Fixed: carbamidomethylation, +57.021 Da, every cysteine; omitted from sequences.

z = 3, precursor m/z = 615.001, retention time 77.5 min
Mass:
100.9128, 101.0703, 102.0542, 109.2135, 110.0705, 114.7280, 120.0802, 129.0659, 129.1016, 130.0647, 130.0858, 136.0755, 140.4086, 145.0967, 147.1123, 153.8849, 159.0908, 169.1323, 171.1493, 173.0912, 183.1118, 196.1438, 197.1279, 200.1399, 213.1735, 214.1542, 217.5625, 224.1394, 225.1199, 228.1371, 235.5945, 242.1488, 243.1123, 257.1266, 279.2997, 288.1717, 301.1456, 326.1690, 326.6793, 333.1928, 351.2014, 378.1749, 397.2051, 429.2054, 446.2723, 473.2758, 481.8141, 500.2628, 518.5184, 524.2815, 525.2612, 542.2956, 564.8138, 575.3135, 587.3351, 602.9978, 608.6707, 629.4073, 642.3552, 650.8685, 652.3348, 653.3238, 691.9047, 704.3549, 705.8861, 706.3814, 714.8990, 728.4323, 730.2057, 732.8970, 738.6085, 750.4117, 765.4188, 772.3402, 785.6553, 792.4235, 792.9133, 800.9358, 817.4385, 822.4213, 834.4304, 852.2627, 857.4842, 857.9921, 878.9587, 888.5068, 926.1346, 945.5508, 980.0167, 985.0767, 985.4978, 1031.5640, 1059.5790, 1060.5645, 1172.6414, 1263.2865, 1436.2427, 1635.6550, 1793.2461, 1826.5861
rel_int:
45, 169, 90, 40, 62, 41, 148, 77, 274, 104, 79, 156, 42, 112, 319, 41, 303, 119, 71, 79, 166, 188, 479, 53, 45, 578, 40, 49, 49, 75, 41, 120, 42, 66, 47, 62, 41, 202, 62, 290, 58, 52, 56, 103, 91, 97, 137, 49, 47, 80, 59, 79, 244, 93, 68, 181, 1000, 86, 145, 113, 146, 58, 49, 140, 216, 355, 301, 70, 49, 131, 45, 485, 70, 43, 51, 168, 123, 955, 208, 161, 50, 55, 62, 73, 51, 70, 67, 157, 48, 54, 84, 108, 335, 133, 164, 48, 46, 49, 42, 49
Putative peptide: QITAQQINKLEELWK at M+1
Probability correct: 90%
Runners-up: nothing close
Modifications: none
Chemical formula: C83H136N22O25
Share of listed intensity explained: 62%
Bond coverage: 13 of 14
From protein: Regulator of nonsense transcripts 1 (UPF1, Q92900)
Measured neutral mass: 1841.981 Da (M+1 peak)
Residues the ladder does not order: Q6-I7
Peaks accounted for: a1 101.0703 | immonium E 102.0542 | y1-H2O 129.1016 | y1-NH3 130.0858 | TA-CO internal 145.0967 | y1 147.1123 | immonium W 159.0908 | TA internal 173.0912 | a2 214.1542 | b2-H2O 224.1394 | b2-NH3 225.1199 | b2 242.1488 | b3-NH3 326.1690 | y2 333.1928 | b4-NH3 397.2051 | TAQQ internal 429.2054 | y3 446.2723 | y7++ 473.2758 | b5-H2O 524.2815 | b5-NH3 525.2612 | b5 542.2956 | y4 575.3135 | precursor-H2O+++ 608.6707 | y10-NH3++ 642.3552 | y10++ 650.8685 | b6-H2O 652.3348 | b6-NH3 653.3238 | y5 704.3549 | y11-H2O++ 705.8861 | y11-NH3++ 706.3814 | y11++ 714.8990 | y12++ 750.4117 | b7-H2O 765.4188 | y13-NH3++ 792.4235 | y13++ 800.9358 | y6 817.4385 | y14++ 857.4842 | y14++ M+1 857.9921 | y7 945.5508 | y8 1059.5790

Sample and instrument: Source organism: Homo sapiens. The peptides result from digestion with trypsin. MS2 fragmentation method: HCD.